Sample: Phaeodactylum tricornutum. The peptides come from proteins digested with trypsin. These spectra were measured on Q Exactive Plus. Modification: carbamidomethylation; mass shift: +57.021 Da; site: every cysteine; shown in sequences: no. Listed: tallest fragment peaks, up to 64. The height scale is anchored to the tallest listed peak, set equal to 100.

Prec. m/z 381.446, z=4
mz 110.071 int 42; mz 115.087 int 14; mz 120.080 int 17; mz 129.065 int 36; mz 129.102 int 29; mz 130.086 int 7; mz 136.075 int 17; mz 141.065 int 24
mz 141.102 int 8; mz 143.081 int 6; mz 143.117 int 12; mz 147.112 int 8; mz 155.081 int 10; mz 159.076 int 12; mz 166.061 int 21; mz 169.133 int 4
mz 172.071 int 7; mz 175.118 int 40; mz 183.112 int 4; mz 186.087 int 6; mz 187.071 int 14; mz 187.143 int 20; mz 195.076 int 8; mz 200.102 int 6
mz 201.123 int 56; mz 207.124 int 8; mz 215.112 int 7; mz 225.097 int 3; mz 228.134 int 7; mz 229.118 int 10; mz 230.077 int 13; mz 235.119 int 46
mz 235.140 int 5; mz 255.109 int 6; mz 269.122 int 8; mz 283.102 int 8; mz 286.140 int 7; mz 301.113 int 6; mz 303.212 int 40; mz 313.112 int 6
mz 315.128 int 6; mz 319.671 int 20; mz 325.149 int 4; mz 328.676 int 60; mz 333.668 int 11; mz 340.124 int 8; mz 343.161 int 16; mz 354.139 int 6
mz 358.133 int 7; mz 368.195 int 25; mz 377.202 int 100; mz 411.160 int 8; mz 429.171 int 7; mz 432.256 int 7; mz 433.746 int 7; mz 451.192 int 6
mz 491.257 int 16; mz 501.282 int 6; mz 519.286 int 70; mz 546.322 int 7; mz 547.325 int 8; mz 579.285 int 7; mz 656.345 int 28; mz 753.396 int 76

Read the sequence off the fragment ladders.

At charge 4+, a precursor m/z of 381.446 gives a neutral mass of 1521.755 Da.

y ions read from the C-terminal end; the starting point is water plus a proton (19.018):
y1 175.118: +156.100 = R
y2 303.212: +128.094 = K
y3 432.256: +129.044 = E
y4 519.286: +87.030 = S
y5 656.345: +137.059 = H
y6 753.396: +97.051 = P
Final y -> MH+: 769.37 = a gap of unknown composition

The b ladder begins at 1.007 (a proton) and is read from the N-terminus:
b(n) 129.065: +128.058 = a mass that would fit Q, or A + G
b(n) 200.102: +71.037 = A
b(n) 315.128: +115.026 = D
b(n) 429.171: +114.043 = tentatively N, or G + G

Across the two ladders, b 429.171 to the complement of y 753.396: 341.20 = a gap of unknown composition

From these steps alone: {128.058}AD{114.043}{341.20}PHSEKR.

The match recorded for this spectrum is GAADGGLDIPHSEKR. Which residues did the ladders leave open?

GA accounts for the 128.058 gap (calc. 128.059).
GG accounts for the 114.043 gap (calc. 114.043).
LDI accounts for the 341.20 gap (calc. 341.195).
Its calculated mass is 1521.754 Da, and the precursor gives 1521.755.

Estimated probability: 0.99
Peak annotations:
| m/z | ion |
|---|---|
| 377.20 | y6²⁺ |
| 753.40 | y6 |
| 519.29 | y4 |
| 328.68 | y5²⁺ |
| 201.12 | internal LD-CO |
| 235.12 | internal PH |
| 110.07 | H immonium |
| 175.12 | y1 |
| 303.21 | y2 |
| 129.07 | b2 |
| 656.35 | y5 |
| 368.20 | y6-H2O²⁺ |
| 319.67 | y5-H2O²⁺ |
| 491.26 | y8²⁺ |
| 343.16 | internal DGGL |
| 115.09 | internal AA-CO |
| 187.07 | internal AD |
| 230.08 | internal DGG |
| 159.08 | internal AD-CO |
| 229.12 | internal LD |
| 411.16 | b6-H2O |
| 207.12 | internal PH-CO |
| 429.17 | b6 |
| 286.14 | internal GLD |
| 228.13 | internal GGL |
| 433.75 | y7²⁺ |
| 432.26 | y3 |
| 579.29 | internal PHSEK |
| 354.14 | b5-H2O |
| 143.08 | internal AA |
| 301.11 | internal ADGG |
| 200.10 | b3 |
| 315.13 | b4 |
| 451.19 | internal PHSE |
| 225.10 | internal HS |